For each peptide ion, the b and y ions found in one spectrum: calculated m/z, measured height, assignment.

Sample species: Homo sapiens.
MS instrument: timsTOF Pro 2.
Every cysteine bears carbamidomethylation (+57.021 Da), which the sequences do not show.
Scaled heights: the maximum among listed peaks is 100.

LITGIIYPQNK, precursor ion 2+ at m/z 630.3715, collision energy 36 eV
227.1754 32 = b2
328.2231 37 = b3
486.2671 35 = y4
762.4145 29 = y6
774.4760 17 = b7
871.5287 19 = b8
932.5200 12 = y8
1033.5676 100 = y9
1113.6302 12 = b10
1146.6517 7 = y10

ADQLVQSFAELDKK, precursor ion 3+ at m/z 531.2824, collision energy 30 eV
275.2078 58 = y2
315.1299 44 = b3
390.2347 58 = y3
428.2140 87 = b4
503.3188 6 = y4
527.2824 72 = b5
582.8166 32 = y10++
632.3614 38 = y5
639.3586 100 = y11++
703.3879 37 = y12++
703.3985 42 = y6
723.3672 29 = b13++
742.3730 44 = b7
760.9014 79 = y13++
850.4669 45 = y7
937.4989 37 = y8
1065.5575 19 = y9
1164.6259 12 = y10

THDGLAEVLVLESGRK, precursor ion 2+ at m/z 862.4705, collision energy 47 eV
239.1139 93 = b2
354.1408 94 = b3
447.2674 75 = y4
524.2463 93 = b5
576.3100 100 = y5
595.2834 77 = b6
788.4625 61 = y7
901.5466 13 = y8
936.4785 82 = b9
1000.6149 54 = y9
1129.6576 86 = y10
1148.6310 58 = b11
1200.6947 59 = y11
1370.8002 70 = y13
1485.8271 87 = y14

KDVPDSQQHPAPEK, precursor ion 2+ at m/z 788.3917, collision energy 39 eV
541.2980 96 = y5
678.3569 100 = y6
898.4265 61 = b8
934.4741 75 = y8
1136.5331 64 = y10
1203.5753 13 = b11
1233.5858 36 = y11

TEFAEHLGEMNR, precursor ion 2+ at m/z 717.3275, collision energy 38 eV
378.1660 55 = b3
420.2024 100 = y3
449.2031 58 = b4
549.2449 97 = y4
578.2457 67 = b5
606.2664 77 = y5
715.3046 98 = b6
719.3505 47 = y6
828.3887 80 = b7
856.4094 88 = y7
885.4101 49 = b8
985.4520 9 = y8
1056.4891 71 = y9
1203.5575 9 = y10
1332.6001 59 = y11

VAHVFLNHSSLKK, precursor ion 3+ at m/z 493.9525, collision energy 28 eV
308.1717 54 = b3
350.2110 55 = y6++
407.2325 51 = y7++
475.3239 71 = y4
537.3087 59 = y9++
562.3559 41 = y5
586.8430 100 = y10++
655.3724 71 = y11++
690.8909 50 = y12++
699.4148 36 = y6
1073.6102 48 = y9